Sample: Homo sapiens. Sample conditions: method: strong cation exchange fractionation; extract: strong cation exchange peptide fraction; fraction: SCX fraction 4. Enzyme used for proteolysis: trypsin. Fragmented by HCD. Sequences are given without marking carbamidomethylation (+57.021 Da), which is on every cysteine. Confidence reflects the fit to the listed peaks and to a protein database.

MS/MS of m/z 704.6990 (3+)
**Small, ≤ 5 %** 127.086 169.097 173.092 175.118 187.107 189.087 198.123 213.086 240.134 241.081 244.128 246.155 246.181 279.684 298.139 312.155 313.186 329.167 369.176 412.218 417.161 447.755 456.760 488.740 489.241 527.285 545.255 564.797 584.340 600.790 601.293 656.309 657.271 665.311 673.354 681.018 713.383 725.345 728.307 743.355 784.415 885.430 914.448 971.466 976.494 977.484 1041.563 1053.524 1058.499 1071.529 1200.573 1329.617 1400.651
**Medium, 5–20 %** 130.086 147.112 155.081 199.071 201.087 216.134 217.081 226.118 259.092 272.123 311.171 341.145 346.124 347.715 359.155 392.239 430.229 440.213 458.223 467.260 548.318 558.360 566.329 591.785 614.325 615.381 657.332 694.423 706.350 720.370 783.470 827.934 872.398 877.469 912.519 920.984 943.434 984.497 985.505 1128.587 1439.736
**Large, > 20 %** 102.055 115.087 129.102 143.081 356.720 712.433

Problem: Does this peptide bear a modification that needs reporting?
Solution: Negative.

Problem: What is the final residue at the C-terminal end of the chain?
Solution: Lysine, written K.

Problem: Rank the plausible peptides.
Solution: {"AAESVSKPDVSEEAPGPSKVK": "99%"}

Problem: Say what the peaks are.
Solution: {"102.055": "imm(E)", "115.087": "a2", "127.086": "internal PG-CO", "129.102": "y1-H2O", "130.086": "y1-NH3", "143.081": "b2", "147.112": "y1", "155.081": "internal PG", "169.097": "internal AP", "173.092": "internal AE-CO", "187.107": "internal SV", "189.087": "internal ES-CO", "198.123": "internal SK-H2O", "199.071": "internal ES-H2O", "201.087": "internal AE", "213.086": "internal PD", "216.134": "internal SK", "217.081": "internal ES", "226.118": "internal APG", "241.081": "internal EE-H2O", "244.128": "a3", "246.181": "y2", "259.092": "internal EE", "272.123": "b3", "279.684": "y5 2+", "298.139": "internal EAP", "312.155": "internal PDV", "313.186": "internal SKP", "341.145": "b4-H2O", "346.124": "internal SEE", "347.715": "y7-H2O 2+", "356.720": "y7 2+", "359.155": "b4", "392.239": "y8 2+", "417.161": "internal SEEA", "430.229": "a5", "440.213": "b5-H2O", "447.755": "y9-H2O 2+", "456.760": "y9 2+", "458.223": "b5", "467.260": "internal PGPSK", "545.255": "b6", "558.360": "y5", "564.797": "y11 2+", "566.329": "internal PGPSKV", "591.785": "b12-H2O 2+", "600.790": "b12 2+", "601.293": "b12 2+ 13C", "614.325": "y12 2+", "615.381": "y6", "656.309": "b13-H2O 2+", "657.271": "internal PDVSEE", "665.311": "b13 2+", "673.354": "b7", "681.018": "y20 3+", "694.423": "y7-H2O", "712.433": "y7", "720.370": "y14 2+", "783.470": "y8", "784.415": "y15 2+", "827.934": "y16 2+", "877.469": "y17 2+", "885.430": "b9", "912.519": "y9", "920.984": "y18 2+", "976.494": "y19-H2O 2+", "984.497": "b10", "985.505": "y19 2+", "1041.563": "y10", "1053.524": "b11-H2O", "1071.529": "b11", "1128.587": "y11", "1200.573": "b12", "1329.617": "b13", "1400.651": "b14", "1439.736": "y14"}